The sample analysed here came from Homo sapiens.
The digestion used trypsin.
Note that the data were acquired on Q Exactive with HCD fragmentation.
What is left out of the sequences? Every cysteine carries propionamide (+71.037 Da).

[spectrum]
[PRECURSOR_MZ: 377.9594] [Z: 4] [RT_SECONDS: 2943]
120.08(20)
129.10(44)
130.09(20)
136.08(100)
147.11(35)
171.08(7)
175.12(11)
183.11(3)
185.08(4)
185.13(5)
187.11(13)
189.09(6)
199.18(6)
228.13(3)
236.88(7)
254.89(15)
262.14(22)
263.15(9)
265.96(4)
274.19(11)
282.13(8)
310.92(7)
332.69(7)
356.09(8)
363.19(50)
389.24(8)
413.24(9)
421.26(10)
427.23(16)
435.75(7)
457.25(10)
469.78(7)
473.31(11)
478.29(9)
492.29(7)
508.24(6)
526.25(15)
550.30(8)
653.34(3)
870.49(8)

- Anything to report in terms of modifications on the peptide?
  No modifications to list.

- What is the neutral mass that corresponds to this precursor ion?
  1507.808 Da, calculated as (m/z − 1.00728) × 4.

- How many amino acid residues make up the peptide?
  Its length is 13 residues.

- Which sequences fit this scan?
  KTGKPMINLYTDK - very strong

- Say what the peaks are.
  147.11 y1, 262.14 y2, 363.19 y3, 526.25 y4, 870.49 b8, 435.75 b8^2+, 492.29 b9^2+, 129.10 y1-18, 130.09 y1-17, 508.24 y4-18, 228.13 IN internal, 136.08 Imm-Y

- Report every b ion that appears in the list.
  b8 and b9.

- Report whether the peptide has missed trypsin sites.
  Missed sites: 1, after K1.

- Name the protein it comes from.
  TATA-binding protein-associated factor 2N (TAF15, Q92804), residues 265 to 277.

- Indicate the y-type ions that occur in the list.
  y1, y2, y3 and y4.